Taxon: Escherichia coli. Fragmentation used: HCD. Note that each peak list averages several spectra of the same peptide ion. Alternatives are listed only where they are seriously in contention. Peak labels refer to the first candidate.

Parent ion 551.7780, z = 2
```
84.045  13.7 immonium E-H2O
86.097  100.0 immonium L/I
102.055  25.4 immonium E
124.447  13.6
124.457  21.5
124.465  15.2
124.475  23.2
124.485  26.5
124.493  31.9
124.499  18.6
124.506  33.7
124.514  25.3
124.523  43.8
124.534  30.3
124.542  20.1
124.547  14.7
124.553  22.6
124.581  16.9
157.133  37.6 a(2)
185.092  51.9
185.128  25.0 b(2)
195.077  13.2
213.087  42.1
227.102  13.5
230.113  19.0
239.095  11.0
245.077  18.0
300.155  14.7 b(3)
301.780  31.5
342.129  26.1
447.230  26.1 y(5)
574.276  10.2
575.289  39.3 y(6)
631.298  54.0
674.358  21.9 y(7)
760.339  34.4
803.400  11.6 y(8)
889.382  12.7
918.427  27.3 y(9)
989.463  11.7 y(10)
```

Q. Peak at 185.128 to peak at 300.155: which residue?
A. The step is 115.027; aspartate (D) has residue mass 115.027 and matches it.

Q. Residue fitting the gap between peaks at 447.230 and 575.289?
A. The gap is 128.059, which matches glutamine (Q), residue mass 128.059.

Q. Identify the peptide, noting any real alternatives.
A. IADEVQSGAGR
Match probability: 0.99

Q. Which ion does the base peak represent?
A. m/z 86.097: immonium L/I, the immonium ion of leucine or isoleucine.

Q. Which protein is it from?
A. 4-aminobutyrate aminotransferase GabT (gabT, P22256), residues 237 to 247.

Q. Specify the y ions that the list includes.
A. y5, y6, y7, y8, y9 and y10.